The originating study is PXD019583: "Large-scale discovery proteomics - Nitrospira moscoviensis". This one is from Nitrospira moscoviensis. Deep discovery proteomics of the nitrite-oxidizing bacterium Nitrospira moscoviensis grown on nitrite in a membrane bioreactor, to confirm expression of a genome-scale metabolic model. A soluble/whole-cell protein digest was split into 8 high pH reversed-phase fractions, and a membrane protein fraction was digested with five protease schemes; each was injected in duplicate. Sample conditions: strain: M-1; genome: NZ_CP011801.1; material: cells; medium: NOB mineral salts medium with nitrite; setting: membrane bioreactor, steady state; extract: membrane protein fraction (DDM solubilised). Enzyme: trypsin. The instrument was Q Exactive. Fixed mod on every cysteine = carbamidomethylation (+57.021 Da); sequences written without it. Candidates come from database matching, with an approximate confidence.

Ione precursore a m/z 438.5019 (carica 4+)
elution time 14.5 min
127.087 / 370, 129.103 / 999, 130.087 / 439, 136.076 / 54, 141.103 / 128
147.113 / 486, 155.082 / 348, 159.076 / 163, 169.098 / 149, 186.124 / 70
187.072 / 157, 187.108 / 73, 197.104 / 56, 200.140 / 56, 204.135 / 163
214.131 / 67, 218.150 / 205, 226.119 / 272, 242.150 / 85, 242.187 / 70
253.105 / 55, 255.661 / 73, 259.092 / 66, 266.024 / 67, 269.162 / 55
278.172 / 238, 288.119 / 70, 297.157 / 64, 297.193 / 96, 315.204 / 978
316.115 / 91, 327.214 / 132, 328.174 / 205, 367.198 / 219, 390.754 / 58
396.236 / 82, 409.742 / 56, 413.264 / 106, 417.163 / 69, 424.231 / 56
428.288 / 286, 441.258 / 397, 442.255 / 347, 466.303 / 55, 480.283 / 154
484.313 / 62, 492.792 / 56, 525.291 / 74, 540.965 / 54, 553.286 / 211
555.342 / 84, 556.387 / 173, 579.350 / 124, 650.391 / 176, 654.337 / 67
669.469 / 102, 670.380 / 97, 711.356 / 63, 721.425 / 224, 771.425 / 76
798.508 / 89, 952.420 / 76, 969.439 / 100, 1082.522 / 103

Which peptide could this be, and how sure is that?
IGRNPQTGEEIKIPAK (0.99)

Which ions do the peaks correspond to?
y1: 147.113
y2: 218.150
y3: 315.204
y4: 428.288
y5: 556.387
y6: 669.469
y7: 798.508
y9++: 492.792
b3: 327.214
b4: 441.258
b10: 1082.522
y1-H2O: 129.103
y1-NH3: 130.087
y2-H2O: 200.140
y3-H2O: 297.193
y7-H2O++: 390.754
b4-NH3: 424.231
a4: 413.264
int. TGE: 288.119
int. GEE: 316.115
int. GRN: 328.174
int. TGEE: 417.163
int. EIKI: 484.313

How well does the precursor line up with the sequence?
m/z (calc) = 438.5007; error = +2.7 ppm.

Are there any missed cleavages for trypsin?
After R3 and K12; 2 in total.

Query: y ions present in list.
y1, y2, y3, y4, y5, y6, y7 and y9.